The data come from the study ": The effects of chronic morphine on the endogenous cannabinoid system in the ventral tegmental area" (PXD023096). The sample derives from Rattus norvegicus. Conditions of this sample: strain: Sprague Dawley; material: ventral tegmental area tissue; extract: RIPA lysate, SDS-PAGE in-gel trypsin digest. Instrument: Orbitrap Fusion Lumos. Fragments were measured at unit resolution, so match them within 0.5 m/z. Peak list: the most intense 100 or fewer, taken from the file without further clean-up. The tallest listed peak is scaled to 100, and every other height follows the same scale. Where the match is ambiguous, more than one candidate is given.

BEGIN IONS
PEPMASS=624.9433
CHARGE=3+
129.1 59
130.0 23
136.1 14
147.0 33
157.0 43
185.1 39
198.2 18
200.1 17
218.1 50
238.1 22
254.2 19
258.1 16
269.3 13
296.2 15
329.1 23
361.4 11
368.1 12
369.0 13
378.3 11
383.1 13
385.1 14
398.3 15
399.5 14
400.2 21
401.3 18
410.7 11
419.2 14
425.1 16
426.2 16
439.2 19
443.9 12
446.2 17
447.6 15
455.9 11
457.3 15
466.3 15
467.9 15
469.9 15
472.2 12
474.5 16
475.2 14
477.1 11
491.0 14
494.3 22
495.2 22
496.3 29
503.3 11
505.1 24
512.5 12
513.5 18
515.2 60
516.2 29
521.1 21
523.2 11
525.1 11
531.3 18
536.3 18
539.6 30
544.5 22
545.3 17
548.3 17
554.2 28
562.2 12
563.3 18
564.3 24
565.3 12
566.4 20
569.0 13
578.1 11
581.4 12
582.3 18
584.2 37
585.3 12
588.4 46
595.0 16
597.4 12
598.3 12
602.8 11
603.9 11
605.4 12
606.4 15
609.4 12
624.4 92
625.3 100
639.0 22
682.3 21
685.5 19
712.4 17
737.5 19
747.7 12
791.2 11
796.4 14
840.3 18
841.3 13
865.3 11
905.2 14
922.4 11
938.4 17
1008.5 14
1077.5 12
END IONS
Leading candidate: SPSEAKS[Phospho]PAGAKS[Phospho]PAEAK
Conf.: moderate
Next best: SPS[Phospho]EAKSPAGAKS[Phospho]PAEAK (very weak)
These differ only in where the modification sits.
Protein match: Neurofilament heavy polypeptide (Nefh, P16884)
Location: 690-707
Measured neutral mass: 1871.808 Da
Annotated peaks, taking the likeliest candidate: 147.0 y1+, 218.1 y2+, 515.2 y5+, 682.3 y6+, 938.4 y9+, 469.9 y9++, 554.2 y11++, 185.1 b2+, 472.2 b5+, 129.1 y1-H2O+, 200.1 y2-H2O+, 584.2 y6-H3PO4+, 712.4 y7-H3PO4+, 1008.5 y11-H3PO4+, 582.3 b6-H2O+, 157.0 a2+, 585.3 y6-H3PO4+ iso1